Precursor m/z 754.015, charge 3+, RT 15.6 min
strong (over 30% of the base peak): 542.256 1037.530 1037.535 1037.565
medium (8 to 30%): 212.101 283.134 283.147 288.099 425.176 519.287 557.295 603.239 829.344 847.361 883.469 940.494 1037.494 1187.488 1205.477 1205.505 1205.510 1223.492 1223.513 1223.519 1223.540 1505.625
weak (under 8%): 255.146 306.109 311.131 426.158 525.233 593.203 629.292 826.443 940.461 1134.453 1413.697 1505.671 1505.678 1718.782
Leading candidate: QAQDVSW[+31.9898]GM[+15.9949]TAPGGAPTPVADR
Probability correct: 40%
Alternatives: none
Peaks accounted for: 288.099 int SW[+31.9898]-H2O, 306.109 int SW[+31.9898], 311.131 b3-NH3+, 425.176 b4-H2O+, 426.158 b4-NH3+, 525.233 b5-NH3+, 542.256 b5+, 557.295 y5+, 629.292 b6+, 826.443 y8+, 829.344 b7-H2O+, 847.361 b7+, 883.469 y9+, 940.494 y10+, 1037.535 y11+, 1134.453 b10-H2O+, 1205.477 b11-H2O+, 1223.492 b11+, 1413.697 y15+, 1505.625 b15+, 1718.782 y17+

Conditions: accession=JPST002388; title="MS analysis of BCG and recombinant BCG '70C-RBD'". Sample details: organism: Mycobacterium bovis BCG; medium: Sauton medium; extract: SDS-PAGE gel band, in-gel trypsin digest. Protease used: trypsin. The mass spectrometer was TripleTOF 5600.